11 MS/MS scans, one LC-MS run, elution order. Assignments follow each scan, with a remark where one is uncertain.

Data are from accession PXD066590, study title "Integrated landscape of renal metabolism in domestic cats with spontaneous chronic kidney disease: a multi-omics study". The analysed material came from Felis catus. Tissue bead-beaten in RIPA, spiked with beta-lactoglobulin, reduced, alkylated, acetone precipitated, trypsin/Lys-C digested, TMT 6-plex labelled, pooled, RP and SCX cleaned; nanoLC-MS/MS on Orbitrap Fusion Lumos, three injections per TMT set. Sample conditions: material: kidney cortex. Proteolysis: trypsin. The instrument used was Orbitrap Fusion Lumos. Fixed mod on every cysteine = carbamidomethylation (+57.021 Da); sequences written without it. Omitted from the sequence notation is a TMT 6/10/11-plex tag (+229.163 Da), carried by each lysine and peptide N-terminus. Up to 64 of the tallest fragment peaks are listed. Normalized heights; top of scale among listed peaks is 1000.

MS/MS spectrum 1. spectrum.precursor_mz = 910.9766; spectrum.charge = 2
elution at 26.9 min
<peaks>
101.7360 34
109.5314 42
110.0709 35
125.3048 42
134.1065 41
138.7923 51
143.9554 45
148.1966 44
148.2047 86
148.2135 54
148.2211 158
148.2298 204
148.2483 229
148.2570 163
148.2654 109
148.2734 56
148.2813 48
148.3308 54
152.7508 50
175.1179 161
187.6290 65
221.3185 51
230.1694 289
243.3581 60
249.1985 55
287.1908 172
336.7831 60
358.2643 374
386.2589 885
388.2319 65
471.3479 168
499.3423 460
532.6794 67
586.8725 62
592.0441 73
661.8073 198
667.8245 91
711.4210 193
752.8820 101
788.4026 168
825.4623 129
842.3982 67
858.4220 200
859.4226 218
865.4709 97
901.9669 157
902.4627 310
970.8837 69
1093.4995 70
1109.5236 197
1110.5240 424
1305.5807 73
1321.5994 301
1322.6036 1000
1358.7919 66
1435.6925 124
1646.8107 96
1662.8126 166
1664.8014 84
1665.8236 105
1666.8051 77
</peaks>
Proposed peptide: GVIPDNHPNCVAAAR isolated at M+1 (85%); GVIPDNHPN(+0.98)CVAAAR (15%)
Chemical formula: C74[13C]4H127N24[15N]O23S
Share of listed intensity explained: 61%
Bonds covered: 8 of 14
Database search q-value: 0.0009
Protein's organism: Felis catus
Assignments, taking the likeliest candidate: 110.0709: immonium H; 175.1179: y1; 230.1694: tag ion; 287.1908: b1; 358.2643: a2; 386.2589: b2; 388.2319: y4; 471.3479: a3; 499.3423: b3; 711.4210: b5; 825.4623: b6; 858.4220: y8; 859.4226: y8 M+1; 901.9669: p-NH3++; 902.4627: p-NH3++ M+1; 1109.5236: y10; 1110.5240: y10 M+1; 1321.5994: y12; 1322.6036: y12 M+1

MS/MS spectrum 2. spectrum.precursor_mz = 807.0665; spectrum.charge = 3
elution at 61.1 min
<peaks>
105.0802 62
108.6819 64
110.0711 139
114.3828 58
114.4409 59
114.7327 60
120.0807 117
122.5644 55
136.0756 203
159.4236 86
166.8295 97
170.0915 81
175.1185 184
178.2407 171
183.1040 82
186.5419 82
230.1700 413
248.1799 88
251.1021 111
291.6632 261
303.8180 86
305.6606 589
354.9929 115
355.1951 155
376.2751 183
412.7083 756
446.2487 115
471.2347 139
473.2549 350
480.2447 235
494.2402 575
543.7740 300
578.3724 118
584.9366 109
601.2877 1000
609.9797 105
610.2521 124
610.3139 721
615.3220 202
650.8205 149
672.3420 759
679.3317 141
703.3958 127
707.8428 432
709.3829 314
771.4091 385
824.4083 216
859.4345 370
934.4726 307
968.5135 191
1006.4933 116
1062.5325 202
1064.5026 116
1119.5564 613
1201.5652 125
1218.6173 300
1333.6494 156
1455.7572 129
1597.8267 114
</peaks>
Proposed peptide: NEHVN(+0.98)YVDVGGAYVGPTQNR (99%)
Chemical formula: C102[13C]4H160N29[15N]O35
Share of listed intensity explained: 71%
Bonds covered: 15 of 19
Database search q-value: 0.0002
Protein's organism: Felis catus
Assignments: 110.0711: immonium H; 136.0756: immonium Y; 175.1185: y1; 230.1700: tag ion; 305.6606: b3++; 355.1951: b4++; 412.7083: b5++; 473.2549: b2; 494.2402: b6++; 543.7740: b7++; 601.2877: b8++; 610.3139: b3; 615.3220: y5; 650.8205: b9++; 672.3420: y6; 679.3317: b10++; 707.8428: b11++; 709.3829: b4; 771.4091: y7; 824.4083: b5; 934.4726: y8; 1062.5325: y10; 1119.5564: y11; 1201.5652: b8; 1218.6173: y12; 1333.6494: y13

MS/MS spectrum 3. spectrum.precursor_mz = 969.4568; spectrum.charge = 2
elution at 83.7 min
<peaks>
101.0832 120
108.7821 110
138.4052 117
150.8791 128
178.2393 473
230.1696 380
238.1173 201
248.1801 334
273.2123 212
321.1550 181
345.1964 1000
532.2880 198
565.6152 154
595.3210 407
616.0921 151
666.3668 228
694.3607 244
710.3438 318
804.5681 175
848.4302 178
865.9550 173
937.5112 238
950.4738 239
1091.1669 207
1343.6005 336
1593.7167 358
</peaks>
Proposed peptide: N(+0.98)SYVAGQYDDVASYR (90%)
Chemical formula: C82[13C]4H125N20[15N]O30
Share of listed intensity explained: 54%
Bonds covered: 5 of 14
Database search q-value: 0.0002
Protein's organism: Felis catus
Assignments: 230.1696: tag ion; 321.1550: y2-NH3; 345.1964: b1; 595.3210: y5; 666.3668: a4; 694.3607: b4; 710.3438: y6; 950.4738: b7; 1343.6005: b10; 1593.7167: y14

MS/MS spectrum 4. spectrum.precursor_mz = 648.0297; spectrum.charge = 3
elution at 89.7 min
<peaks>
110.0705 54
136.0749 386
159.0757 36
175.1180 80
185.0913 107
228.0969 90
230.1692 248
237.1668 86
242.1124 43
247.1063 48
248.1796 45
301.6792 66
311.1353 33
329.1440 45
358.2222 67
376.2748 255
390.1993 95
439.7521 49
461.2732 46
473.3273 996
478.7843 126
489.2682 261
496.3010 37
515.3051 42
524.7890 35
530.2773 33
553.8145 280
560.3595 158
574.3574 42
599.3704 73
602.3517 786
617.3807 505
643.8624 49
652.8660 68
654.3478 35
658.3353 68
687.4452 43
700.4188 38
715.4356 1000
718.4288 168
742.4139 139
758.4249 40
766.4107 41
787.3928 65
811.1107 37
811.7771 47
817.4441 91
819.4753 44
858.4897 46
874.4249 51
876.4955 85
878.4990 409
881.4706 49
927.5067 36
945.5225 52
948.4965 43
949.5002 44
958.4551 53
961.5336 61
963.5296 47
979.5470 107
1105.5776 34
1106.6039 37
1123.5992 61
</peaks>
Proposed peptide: QFMREAAYLAGLVSR isolated at M+1 (40%)
Assignments: 136.0749: immonium Y; 175.1180: y1; 230.1692: tag ion; 301.6792: y6++; 358.2222: b1; 439.7521: y8++; 602.3517: y6; 715.4356: y7; 878.4990: y8

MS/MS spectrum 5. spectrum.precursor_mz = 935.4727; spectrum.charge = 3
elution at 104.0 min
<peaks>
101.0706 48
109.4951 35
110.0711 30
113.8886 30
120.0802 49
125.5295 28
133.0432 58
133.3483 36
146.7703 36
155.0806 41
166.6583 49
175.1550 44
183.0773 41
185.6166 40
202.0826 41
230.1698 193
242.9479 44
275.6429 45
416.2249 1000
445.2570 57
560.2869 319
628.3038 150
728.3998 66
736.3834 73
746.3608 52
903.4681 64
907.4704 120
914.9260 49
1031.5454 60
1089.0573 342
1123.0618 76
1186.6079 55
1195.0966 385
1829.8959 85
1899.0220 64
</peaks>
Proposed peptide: TNN(+0.98)GFVQNEDILEKDPDPGSR (75%)
Assignments: 101.0706: immonium Q; 120.0802: immonium F; 155.0806: int. PG; 230.1698: tag ion; 416.2249: y4; 445.2570: b2; 560.2869: b3; 628.3038: y6; 728.3998: y11++; 746.3608: b5-H2O; 1031.5454: b14++; 1089.0573: b15++; 1123.0618: y18++; 1195.0966: b17++

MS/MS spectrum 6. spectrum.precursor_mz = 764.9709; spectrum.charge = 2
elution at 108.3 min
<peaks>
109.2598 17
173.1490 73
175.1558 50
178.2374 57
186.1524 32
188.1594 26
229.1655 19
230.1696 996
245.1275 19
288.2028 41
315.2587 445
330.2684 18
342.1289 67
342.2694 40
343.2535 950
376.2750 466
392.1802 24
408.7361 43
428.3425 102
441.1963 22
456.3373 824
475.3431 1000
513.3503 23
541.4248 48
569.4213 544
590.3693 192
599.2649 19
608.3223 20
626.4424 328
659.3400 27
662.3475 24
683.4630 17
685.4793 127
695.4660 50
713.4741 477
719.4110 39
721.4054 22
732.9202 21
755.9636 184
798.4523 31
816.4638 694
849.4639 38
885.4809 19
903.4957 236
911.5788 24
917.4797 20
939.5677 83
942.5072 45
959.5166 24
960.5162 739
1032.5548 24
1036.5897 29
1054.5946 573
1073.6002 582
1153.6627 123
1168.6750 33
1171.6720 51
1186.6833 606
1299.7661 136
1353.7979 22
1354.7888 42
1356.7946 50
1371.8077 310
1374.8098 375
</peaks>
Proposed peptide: IILGSPEDVK (99%)
Chemical formula: C64[13C]8H123N13[15N]2O20
Share of listed intensity explained: 86%
Bonds covered: 9 of 9
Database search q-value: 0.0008
Protein's organism: Felis catus
Assignments: 230.1696: tag ion; 315.2587: a1; 342.1289: int. PED; 343.2535: b1; 376.2750: y1; 408.7361: y5++; 428.3425: a2; 441.1963: int. PEDV; 456.3373: b2; 475.3431: y2; 541.4248: a3; 569.4213: b3; 590.3693: y3; 626.4424: b4; 685.4793: a5; 695.4660: b5-H2O; 713.4741: b5; 719.4110: y4; 755.9636: p-H2O++; 798.4523: y5-H2O; 816.4638: y5; 885.4809: y6-H2O; 903.4957: y6; 911.5788: a7; 939.5677: b7; 942.5072: y7-H2O; 960.5162: y7; 1036.5897: b8-H2O; 1054.5946: b8; 1073.6002: y8; 1153.6627: b9; 1168.6750: y9-H2O; 1186.6833: y9

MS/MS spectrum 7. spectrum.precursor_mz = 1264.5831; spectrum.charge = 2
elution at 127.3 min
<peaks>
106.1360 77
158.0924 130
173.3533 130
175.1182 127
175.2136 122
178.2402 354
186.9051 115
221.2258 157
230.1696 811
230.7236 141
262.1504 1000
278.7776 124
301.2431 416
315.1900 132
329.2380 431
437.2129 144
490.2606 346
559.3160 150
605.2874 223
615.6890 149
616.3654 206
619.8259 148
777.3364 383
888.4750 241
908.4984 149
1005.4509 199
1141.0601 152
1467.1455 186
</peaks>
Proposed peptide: VWTSGQVEEYDLDGDDIN(+0.98)SR (40%)
Assignments: 158.0924: y1-NH3; 175.1182: y1; 230.1696: tag ion; 262.1504: y2; 301.2431: a1; 329.2380: b1; 490.2606: y4; 605.2874: y5; 616.3654: b3; 777.3364: y7; 888.4750: b6; 1005.4509: y9

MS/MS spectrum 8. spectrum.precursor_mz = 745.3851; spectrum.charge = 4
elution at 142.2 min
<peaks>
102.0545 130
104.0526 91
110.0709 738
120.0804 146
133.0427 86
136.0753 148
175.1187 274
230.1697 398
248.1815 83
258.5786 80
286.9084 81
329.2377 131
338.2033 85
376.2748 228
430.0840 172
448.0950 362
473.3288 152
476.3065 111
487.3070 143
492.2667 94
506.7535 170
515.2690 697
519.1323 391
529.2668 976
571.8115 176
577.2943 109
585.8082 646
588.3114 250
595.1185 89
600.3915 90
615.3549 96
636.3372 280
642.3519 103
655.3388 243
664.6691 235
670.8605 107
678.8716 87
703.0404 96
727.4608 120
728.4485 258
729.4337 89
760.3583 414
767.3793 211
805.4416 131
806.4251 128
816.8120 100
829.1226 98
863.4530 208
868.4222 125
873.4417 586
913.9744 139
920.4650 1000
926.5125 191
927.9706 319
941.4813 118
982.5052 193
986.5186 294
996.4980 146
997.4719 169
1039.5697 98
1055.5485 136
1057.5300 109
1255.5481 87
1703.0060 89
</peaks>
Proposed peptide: VFCMTEEELKEHLLGDNAIDR isolated at M+1 (99%)
Chemical formula: C123[13C]8H211N31[15N]2O41S2
Share of listed intensity explained: 44%
Bonds covered: 16 of 20
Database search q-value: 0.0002
Protein's organism: Felis catus
Assignments: 102.0545: immonium E; 104.0526: immonium M; 110.0709: immonium H; 120.0804: immonium F; 133.0427: immonium C(cam); 175.1187: y1; 230.1697: tag ion; 329.2377: b1; 476.3065: b2; 588.3114: y5; 600.3915: int. ELK; 636.3372: b3; 664.6691: b12+++; 729.4337: int. EELK; 760.3583: y7; 767.3793: b4; 805.4416: y12++; 863.4530: b10++; 868.4222: b5; 873.4417: y8; 926.5125: y14++; 927.9706: b11++; 982.5052: y15-NH3++; 986.5186: y9; 996.4980: b12++; 997.4719: b6; 1055.5485: y16++; 1255.5481: b8

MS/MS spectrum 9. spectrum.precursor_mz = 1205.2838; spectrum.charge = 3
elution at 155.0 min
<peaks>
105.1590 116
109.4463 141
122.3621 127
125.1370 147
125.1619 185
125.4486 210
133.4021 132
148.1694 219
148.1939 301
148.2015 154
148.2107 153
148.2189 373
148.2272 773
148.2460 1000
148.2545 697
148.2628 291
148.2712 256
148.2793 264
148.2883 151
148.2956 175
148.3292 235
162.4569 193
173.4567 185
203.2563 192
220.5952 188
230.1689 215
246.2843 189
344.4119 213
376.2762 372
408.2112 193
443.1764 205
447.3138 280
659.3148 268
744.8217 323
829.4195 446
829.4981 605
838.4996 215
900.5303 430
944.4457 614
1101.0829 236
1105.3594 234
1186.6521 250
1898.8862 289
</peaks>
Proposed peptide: EAGGDGIDWGDDAALQITVLEAGTQAPEGVAK isolated at M+1 (85%); EAGGDGIDWGDDAALQ(+0.98)ITVLEAGTQAPEGVAK (5%)
Chemical formula: C151[13C]8H252N38[15N]2O55
Share of listed intensity explained: 28%
Bonds covered: 8 of 31
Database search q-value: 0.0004
Protein's organism: Felis catus
Assignments, taking the likeliest candidate: 230.1689: tag ion; 376.2762: y1; 447.3138: y2; 659.3148: b5; 829.4195: b7; 829.4981: y6; 900.5303: y7; 944.4457: b8; 1186.6521: y10

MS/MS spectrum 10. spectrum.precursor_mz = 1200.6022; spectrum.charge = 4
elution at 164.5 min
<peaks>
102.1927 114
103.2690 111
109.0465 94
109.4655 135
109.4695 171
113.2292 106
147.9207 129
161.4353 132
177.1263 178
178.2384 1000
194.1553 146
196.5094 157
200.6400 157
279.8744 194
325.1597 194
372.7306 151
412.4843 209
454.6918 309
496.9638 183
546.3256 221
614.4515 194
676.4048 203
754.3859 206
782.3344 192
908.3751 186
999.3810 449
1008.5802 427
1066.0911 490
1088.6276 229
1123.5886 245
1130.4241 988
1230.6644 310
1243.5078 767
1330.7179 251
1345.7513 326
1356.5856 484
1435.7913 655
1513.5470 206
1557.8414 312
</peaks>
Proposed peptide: NDYCGCMIIQDEEAPISITLDDTKPDGSLPAIMGFILAR isolated at M+1 (90%)
Chemical formula: C203[13C]8H339N49[15N]2O67S4
Share of listed intensity explained: 56%
Bonds covered: 15 of 38
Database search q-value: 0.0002
Protein's organism: Felis catus
Assignments: 676.4048: y6; 782.3344: b4; 999.3810: b6; 1008.5802: y17++; 1066.0911: y18++; 1088.6276: y10; 1123.5886: y19++; 1130.4241: b7; 1230.6644: y21++; 1243.5078: b8; 1330.7179: y23++; 1345.7513: y13; 1356.5856: b9; 1435.7913: y25++; 1557.8414: y15

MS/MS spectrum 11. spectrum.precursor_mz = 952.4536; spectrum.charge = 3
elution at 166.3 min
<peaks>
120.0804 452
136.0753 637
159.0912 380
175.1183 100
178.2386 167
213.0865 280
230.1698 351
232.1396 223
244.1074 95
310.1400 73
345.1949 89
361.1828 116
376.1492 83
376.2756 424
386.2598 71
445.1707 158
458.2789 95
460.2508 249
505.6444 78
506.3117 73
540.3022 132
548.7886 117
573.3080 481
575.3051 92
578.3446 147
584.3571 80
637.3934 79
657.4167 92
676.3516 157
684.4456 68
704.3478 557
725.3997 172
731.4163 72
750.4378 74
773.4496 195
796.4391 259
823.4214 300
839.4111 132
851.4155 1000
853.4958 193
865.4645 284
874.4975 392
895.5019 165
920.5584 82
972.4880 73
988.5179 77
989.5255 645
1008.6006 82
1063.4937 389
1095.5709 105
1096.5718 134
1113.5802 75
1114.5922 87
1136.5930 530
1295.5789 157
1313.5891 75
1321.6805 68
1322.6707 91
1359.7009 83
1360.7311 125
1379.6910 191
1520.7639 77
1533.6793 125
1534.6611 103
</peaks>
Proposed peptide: DLDMFPDYSYGWFN(+0.98)TSLIVEGR (90%)
Chemical formula: C129[13C]4H188N27[15N]O40S
Share of listed intensity explained: 67%
Bonds covered: 17 of 21
Protein's organism: Felis catus
Assignments: 120.0804: immonium F; 136.0753: immonium Y; 159.0912: immonium W; 175.1183: y1; 213.0865: int. PD; 230.1698: tag ion; 232.1396: y2; 244.1074: int. GW; 345.1949: b1; 361.1828: y3; 376.1492: int. PDY; 458.2789: b2; 460.2508: y4; 573.3080: b3; 676.3516: a4; 704.3478: b4; 773.4496: y7; 823.4214: a5; 851.4155: b5; 874.4975: y8; 989.5255: y9; 1063.4937: b7; 1136.5930: y10; 1295.5789: b9-H2O; 1313.5891: b9; 1322.6707: y11; 1379.6910: y12; 1533.6793: b11; 1534.6611: b11 M+1